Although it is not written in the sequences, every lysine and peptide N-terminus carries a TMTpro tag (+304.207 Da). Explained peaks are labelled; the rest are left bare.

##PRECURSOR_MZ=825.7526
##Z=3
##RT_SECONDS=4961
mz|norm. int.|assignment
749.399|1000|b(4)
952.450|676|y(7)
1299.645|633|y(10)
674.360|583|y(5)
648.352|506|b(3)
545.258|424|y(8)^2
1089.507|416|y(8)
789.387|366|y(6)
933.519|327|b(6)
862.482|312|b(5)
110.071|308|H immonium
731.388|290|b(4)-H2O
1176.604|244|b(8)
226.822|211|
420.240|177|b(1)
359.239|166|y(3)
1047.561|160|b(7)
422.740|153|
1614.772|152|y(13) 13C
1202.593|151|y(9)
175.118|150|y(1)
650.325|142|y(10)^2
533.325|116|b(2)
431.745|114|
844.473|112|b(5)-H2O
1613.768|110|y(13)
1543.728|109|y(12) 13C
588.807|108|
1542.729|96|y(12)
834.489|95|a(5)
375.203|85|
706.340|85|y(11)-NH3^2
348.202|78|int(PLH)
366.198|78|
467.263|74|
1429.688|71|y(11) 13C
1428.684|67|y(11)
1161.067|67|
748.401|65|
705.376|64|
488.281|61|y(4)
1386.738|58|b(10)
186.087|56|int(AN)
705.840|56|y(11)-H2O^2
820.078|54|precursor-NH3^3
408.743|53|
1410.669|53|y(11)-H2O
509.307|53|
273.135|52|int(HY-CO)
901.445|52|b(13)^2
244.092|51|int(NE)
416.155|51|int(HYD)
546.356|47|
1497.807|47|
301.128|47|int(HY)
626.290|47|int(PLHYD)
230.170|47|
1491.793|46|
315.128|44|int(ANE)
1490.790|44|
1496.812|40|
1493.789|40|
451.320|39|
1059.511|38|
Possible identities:
#1 DLDTIANEPLHYDWEALR [very high, 99%]
Formula: C105[13C]7H168N26[15N]2O35 | Theoretical neutral mass: 2474.2402 Da | Neutral mass: 2474.236 Da | Residues the ladder does not order: A16-L17

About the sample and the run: Digestion enzyme: trypsin. Measurements were performed with Orbitrap Fusion Lumos as the instrument.